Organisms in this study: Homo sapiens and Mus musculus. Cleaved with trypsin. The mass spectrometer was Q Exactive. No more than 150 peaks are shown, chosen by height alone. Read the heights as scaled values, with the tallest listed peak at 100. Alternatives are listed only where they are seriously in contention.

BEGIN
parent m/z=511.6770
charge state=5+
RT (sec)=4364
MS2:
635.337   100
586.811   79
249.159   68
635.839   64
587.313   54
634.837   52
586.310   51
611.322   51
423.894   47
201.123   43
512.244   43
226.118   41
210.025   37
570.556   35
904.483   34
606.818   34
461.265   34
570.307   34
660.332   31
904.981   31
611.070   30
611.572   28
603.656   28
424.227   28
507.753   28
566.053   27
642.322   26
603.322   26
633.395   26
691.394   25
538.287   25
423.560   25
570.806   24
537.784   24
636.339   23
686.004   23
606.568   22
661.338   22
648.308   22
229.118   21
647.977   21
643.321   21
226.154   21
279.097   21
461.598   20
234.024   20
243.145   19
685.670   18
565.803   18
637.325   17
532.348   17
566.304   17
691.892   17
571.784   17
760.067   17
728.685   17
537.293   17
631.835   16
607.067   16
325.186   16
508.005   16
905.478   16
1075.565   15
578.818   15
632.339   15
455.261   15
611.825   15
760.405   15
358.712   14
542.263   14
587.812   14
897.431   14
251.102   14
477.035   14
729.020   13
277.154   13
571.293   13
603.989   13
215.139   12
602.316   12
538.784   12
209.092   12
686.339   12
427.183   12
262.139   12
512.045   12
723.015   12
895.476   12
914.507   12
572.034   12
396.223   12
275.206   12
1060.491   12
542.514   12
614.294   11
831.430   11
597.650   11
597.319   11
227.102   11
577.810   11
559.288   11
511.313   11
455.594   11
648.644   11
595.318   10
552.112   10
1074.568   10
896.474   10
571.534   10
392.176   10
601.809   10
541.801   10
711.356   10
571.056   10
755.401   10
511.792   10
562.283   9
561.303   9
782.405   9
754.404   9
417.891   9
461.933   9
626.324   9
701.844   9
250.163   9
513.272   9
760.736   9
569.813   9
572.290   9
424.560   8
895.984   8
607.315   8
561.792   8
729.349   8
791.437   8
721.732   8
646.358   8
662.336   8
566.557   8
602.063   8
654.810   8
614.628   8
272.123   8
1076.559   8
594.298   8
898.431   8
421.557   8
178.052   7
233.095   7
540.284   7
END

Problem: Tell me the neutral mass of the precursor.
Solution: That works out to 2553.349 Da: (m/z − 1.00728) × 5.

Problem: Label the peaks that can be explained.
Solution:
- 275.206: y2 +KK
- 532.348: y5 +SGI
- 633.395: y6 +T
- 914.507: y9 +SGH
- 578.818: y11²⁺ +EI
- 691.394: y13²⁺ +PK
- 461.265: y13³⁺
- 791.437: y15²⁺ +AE
- 904.483: y17²⁺ +PE
- 603.322: y17³⁺
- 721.732: y20³⁺ +LNK
- 760.067: y21³⁺ +D
- 277.154: b2 +IY
- 392.176: b3 +D
- 569.813: y11-H2O²⁺
- 570.307: y11-NH3²⁺
- 895.476: y17-H2O²⁺
- 249.159: a2
- 250.163: a2 isotope
- 461.598: y13³⁺ isotope
- 461.933: y13³⁺ 2nd isotope
- 570.806: y11-NH3²⁺ isotope
- 603.656: y17³⁺ isotope
- 603.989: y17³⁺ 2nd isotope
- 691.892: y13²⁺ isotope
- 760.405: y21³⁺ isotope
- 760.736: y21³⁺ 2nd isotope
- 895.984: y17-H2O²⁺ isotope
- 904.981: y17²⁺ isotope
- 905.478: y17²⁺ 2nd isotope

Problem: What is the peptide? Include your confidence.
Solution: IYDLNKPEAEPKEISGHTSGIKK (99%)
Further peaks fit a co-eluting peptide: APQVYTIPPPKEQMAKDK/4 at m/z 511.03, with y2 262.139, b4 396.223, b5 559.288, b6 660.332, y9 1074.568